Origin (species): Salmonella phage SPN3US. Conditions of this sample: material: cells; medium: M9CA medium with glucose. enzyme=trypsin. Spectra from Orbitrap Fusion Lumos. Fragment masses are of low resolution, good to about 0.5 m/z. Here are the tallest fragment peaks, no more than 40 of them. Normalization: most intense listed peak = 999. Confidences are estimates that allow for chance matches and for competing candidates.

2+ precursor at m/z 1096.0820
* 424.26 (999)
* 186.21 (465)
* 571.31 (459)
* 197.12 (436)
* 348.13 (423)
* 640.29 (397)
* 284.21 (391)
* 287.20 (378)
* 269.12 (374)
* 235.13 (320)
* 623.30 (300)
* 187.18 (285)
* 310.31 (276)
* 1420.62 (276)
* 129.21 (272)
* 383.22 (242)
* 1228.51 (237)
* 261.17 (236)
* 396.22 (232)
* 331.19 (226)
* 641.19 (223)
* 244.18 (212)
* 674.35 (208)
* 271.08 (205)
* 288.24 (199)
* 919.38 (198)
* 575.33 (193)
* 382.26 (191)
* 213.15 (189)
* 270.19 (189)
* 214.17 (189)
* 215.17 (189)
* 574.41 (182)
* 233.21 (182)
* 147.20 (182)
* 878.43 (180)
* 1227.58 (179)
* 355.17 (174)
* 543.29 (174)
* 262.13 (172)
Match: (+26)-IGLNFSLPLYQGGMVNSQVK
Confidence: tentative
Next best: -
Neutral mass: 2190.149 Da
Peak labels:
147.20	y1
197.12	b2
310.31	b3
396.22	a4
424.26	b4
543.29	a5
571.31	b5
575.33	y5
640.29	b6-H2O
674.35	y6
919.38	y9
1420.62	y13